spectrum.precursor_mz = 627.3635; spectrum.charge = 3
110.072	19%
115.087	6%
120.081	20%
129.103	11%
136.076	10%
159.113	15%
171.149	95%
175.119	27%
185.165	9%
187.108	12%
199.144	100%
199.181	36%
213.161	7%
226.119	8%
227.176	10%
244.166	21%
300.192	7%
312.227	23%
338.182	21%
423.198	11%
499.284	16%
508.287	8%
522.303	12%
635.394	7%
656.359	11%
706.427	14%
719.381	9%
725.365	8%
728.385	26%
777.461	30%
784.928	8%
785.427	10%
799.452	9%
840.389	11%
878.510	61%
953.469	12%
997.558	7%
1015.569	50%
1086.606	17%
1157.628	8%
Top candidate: VVIIGSGPAAHTAAIYLAR (prob. 99%)
Elemental formula: C86H142N24O23; Precursor mass error: +0.4 ppm; Matched intensity: 79%; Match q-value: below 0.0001; Organism: Neurospora crassa; Measured neutral mass: 1879.069 Da; Order not fixed by the main ion series: G5-S6, G7-A9, Y16-A18
Annotation:
m/z 110.072: immonium H
m/z 136.076: immonium Y
m/z 171.149: a2+
m/z 175.119: y1+
m/z 185.165: internal VI-CO
m/z 199.144: b2+
m/z 199.181: internal II-CO
m/z 213.161: internal VI
m/z 226.119: internal GPA
m/z 227.176: internal II
m/z 312.227: b3+
m/z 499.284: y9-H2O++
m/z 508.287: y9++
m/z 522.303: y4+
m/z 635.394: y5+
m/z 656.359: y13++
m/z 706.427: y6+
m/z 719.381: y15-H2O++
m/z 728.385: y15++
m/z 777.461: y7+
m/z 784.928: y16++
m/z 785.427: y16++ isotope
m/z 878.510: y8+
m/z 997.558: y9-H2O+
m/z 1015.569: y9+
m/z 1086.606: y10+

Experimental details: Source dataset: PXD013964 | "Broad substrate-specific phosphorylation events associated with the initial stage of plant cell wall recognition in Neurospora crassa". The biological source of the sample is Neurospora crassa. The sample: strain: FGSC 2489; genotype: wild type; medium: Vogel's salts, pre-grown on 2% sucrose; treatment: D-galacturonic acid + L-rhamnose; dose: 1 mM each; time: 2 minute. Proteins were proteolysed with trypsin. What were the spectra measured on? Q Exactive.